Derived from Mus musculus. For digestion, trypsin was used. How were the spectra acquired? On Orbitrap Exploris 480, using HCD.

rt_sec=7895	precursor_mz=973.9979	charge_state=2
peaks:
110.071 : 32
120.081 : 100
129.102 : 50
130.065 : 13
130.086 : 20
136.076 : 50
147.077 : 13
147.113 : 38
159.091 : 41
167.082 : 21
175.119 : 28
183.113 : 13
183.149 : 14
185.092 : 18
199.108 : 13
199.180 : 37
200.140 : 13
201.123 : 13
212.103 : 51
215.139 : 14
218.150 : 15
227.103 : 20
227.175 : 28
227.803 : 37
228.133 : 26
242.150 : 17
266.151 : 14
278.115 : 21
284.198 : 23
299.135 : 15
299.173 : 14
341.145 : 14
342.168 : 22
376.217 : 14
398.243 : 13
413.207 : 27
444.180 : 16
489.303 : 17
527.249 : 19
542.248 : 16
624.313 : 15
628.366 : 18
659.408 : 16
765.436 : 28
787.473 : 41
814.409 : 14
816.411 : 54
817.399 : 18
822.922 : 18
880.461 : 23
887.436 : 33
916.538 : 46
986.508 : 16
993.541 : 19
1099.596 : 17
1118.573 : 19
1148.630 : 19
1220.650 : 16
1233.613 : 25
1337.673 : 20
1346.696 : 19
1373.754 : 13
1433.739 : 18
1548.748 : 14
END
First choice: DAAWYQLLVAPLSEDQK, probability 90%
Chemical formula: C89H135N21O28
Theoretical neutral mass: 1945.9785 Da
Intensity explained: 22%
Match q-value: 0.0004
Protein: Importin-8 (Ipo8, Q7TMY7)
Residues: 971-987
Taxon: Mus musculus
Order not shown by the fragments: D1-W4, Y5-L7, P11-Q16
Assignments:
129.102,y1-H2O
130.086,y1-NH3
136.076,imm. Y
147.113,y1
159.091,imm. W
444.180,b4
816.411,y7
887.436,y8
986.508,y9
1099.596,y10